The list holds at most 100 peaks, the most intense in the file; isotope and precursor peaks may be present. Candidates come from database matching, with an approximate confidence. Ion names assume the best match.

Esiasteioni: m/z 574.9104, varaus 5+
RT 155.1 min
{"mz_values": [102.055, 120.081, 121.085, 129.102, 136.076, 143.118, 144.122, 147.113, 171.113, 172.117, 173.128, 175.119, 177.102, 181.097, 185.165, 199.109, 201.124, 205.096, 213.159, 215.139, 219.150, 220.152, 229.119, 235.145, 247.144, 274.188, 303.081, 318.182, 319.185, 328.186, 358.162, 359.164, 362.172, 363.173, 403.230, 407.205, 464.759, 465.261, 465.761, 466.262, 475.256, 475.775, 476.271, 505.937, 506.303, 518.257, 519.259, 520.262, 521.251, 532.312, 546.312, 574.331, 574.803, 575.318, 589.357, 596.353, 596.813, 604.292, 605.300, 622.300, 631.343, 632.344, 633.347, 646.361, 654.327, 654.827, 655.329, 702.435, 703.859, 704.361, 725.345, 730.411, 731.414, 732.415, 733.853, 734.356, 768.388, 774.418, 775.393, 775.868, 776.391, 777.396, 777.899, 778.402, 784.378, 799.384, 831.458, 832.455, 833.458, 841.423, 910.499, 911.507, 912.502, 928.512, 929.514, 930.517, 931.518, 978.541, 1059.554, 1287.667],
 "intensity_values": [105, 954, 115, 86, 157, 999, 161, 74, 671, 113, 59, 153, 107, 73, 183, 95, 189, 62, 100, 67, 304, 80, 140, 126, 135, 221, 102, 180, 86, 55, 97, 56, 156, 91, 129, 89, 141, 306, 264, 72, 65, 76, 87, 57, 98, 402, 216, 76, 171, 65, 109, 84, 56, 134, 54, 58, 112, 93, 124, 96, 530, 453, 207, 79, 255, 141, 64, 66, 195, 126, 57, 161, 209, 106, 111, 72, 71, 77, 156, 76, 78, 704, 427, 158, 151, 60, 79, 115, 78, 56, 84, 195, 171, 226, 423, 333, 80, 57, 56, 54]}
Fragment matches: 175.119 is y1, 407.205 is y3, 521.251 is y4, 622.300 is y5, 733.853 is y13^2, 784.378 is y14^2, 205.096 is b2, 978.541 is b9, 546.312 is b10^2, 731.414 is b14^2, 604.292 is y5-H2O, 725.345 is y13-NH3^2, 775.868 is y14-NH3^2, 177.102 is a2, 120.081 is immonium F, 121.085 is immonium F+i, 734.356 is y13^2+i
Shortlist:
#1 GFFKKGDVVIVLTGWRPGSGFTNTMR 90%
Modifications: none
Molecular formula: C132H204N36O34S
Precursor mass error: +3.3 ppm
Explained intensity: 16%
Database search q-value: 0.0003
Source protein: Pyruvate kinase PKM (PKM, P14618)
Location: 501-526
Protein's organism: Homo sapiens
Observed mass: 2869.516 Da
Order not shown by the fragments: G1-F2, F3-V9, V11-L12, W15-F21, T24-M25

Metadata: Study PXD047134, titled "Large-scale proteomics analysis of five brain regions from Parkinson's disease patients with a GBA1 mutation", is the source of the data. Species of origin: Homo sapiens. The sample: material: brain tissue; clinical group: idiopathic Parkinson's disease. Protease: trypsin. MS2 spectra: HCD, acquired on Q Exactive HF.